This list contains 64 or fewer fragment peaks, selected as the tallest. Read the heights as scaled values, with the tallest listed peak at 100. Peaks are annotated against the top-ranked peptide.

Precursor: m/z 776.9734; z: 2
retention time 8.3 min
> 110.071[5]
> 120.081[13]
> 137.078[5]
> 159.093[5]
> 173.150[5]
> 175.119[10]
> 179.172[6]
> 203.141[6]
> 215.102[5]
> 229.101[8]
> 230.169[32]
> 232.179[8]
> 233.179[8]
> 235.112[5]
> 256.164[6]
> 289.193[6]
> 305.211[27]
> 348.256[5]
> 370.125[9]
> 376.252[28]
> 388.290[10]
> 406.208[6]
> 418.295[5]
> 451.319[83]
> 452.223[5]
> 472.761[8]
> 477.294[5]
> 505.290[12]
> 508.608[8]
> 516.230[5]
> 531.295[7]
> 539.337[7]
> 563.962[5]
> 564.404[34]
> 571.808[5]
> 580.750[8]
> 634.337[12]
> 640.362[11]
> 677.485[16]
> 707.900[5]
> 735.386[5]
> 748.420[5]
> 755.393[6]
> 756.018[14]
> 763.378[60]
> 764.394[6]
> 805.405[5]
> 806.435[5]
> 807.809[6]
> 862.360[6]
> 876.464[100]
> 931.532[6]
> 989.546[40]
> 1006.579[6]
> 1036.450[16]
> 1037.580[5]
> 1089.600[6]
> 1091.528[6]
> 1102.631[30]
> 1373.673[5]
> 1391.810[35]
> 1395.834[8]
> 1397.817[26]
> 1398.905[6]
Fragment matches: y1 +K[TMTpro] = 451.319, y2 +L = 564.404, y3 +L = 677.485, b1 +[TMTpro]-A = 376.252, b2 +E = 505.290, b3 +E = 634.337, b4 +E = 763.378, b5 +L = 876.464, b6 +L = 989.546, b7 +L = 1102.631, a1 = 348.256, a2 = 477.294, a4 = 735.386, intact tag = 305.211
Best match: [TMTpro]-AEEELLLK[TMTpro]
Reliability: 0.99
Modifications: a TMTpro tag on the N-terminus and a TMTpro tag on K8 | Formula: C58[13C]14H123N11[15N]4O21 | Error: -3.0 ppm | Explained intensity: 53% | Bond coverage: 7 of 7 | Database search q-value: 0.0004 | Source protein: MAP7 domain-containing protein 2 (MAP7D2, Q96T17) | Precursor neutral mass: 1551.932 Da | Order not shown by the fragments: none

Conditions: Biological source: Homo sapiens. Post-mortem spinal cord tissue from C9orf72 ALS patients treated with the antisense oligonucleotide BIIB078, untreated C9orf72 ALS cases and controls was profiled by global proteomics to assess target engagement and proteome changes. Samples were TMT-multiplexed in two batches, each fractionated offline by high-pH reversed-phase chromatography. Experimental condition: run type: fraction series; material: spinal cord tissue; extract: high-pH reversed-phase peptide fraction; fraction: 62. The digestion used trypsin. Fragmentation was carried out by HCD, with Orbitrap Astral as the instrument.